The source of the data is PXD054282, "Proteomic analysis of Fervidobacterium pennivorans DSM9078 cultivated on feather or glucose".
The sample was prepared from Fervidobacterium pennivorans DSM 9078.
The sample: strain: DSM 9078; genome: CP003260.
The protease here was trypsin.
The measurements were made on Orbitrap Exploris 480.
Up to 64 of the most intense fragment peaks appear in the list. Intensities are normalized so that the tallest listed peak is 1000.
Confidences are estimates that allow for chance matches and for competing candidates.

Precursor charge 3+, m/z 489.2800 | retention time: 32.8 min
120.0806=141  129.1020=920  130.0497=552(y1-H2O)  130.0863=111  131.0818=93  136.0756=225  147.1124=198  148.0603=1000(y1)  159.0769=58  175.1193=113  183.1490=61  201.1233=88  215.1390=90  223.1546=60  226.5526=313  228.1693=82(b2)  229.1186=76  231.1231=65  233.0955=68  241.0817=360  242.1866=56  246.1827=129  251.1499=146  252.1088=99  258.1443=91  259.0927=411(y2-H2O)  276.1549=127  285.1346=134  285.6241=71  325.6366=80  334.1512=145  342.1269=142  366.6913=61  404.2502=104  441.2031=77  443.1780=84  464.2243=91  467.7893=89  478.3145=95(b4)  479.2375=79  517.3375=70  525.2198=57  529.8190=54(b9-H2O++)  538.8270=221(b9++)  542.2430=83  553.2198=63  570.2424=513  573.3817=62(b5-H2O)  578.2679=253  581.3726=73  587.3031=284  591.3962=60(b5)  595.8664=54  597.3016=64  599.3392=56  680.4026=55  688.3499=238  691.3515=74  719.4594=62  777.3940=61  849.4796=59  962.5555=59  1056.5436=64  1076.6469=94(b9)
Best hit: VKHLLKVEEIEE
Posterior probability: 90%
Intensity explained: 27%; Cleavages seen: 5 of 11; From protein: Large ribosomal subunit protein uL30 (rpmD, H9UD79); Neutral mass: 1464.818 Da